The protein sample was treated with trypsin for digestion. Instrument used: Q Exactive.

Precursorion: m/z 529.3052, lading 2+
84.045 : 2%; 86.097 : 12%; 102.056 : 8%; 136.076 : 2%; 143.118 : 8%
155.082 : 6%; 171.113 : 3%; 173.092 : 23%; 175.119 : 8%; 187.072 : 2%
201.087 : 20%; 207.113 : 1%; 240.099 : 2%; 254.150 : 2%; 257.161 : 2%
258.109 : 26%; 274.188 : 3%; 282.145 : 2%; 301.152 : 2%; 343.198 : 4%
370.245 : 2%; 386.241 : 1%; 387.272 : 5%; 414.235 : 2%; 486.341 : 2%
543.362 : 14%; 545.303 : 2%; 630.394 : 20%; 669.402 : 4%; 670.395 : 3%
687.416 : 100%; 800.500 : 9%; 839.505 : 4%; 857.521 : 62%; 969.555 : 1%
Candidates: {"AEGLGSGVIVR": "high"}
Mods: none; Explained intensity: 94%; Backbone bonds with an ion: 9 of 10; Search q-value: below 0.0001; Residues the ladder does not order: A1-E2
Identified fragments:
175.119 → y1
274.188 → y2
387.272 → y3
486.341 → y4
543.362 → y5
630.394 → y6
687.416 → y7
800.500 → y8
857.521 → y9
201.087 → b2
258.109 → b3
257.161 → y2-NH3
370.245 → y3-NH3
669.402 → y7-H2O
670.395 → y7-NH3
839.505 → y9-H2O
240.099 → b3-H2O
173.092 → a2
143.118 → int. GL-CO
171.113 → int. GL
187.072 → int. EG
301.152 → int. GSGV
84.045 → Imm-E-H2O
86.097 → Imm-L/I
102.056 → Imm-E